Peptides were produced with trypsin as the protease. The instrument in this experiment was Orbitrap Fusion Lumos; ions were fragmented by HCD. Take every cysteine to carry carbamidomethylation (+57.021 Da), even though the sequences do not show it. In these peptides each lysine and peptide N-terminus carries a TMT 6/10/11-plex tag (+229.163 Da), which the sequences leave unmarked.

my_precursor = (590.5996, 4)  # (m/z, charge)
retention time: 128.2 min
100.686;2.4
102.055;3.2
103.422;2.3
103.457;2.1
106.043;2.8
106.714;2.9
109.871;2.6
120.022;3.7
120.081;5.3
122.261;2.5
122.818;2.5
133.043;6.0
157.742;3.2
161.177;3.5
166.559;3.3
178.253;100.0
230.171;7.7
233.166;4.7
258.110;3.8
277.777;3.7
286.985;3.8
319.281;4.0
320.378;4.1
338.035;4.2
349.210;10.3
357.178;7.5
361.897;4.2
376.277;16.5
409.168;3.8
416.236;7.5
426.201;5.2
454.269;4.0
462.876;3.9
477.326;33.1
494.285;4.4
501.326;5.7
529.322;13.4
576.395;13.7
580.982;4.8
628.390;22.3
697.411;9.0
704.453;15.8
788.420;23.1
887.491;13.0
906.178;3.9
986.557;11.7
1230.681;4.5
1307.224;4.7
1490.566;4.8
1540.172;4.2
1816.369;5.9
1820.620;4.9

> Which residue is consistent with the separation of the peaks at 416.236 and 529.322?
The distance between the peaks is 113.086, which fits the residue mass of leucine or isoleucine (L/I), 113.084.

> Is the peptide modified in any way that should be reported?
No modifications to list.

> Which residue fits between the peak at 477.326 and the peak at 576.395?
A difference of 99.069 is observed; it matches valine (V), residue mass 99.068.

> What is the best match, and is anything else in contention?
DAIVCVVQEVSLLGAVTK, 99%

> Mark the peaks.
[(477.326, "y2"), (788.420, "b5"), (628.390, "b4"), (376.277, "y1"), (704.453, "y5"), (576.395, "y3"), (529.322, "b3"), (887.491, "b6"), (986.557, "b7"), (230.171, "intact tag"), (416.236, "b2"), (357.178, "int VQE"), (133.043, "C(cam) immonium"), (501.326, "a3"), (102.055, "E immonium")]

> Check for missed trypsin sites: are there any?
None were missed.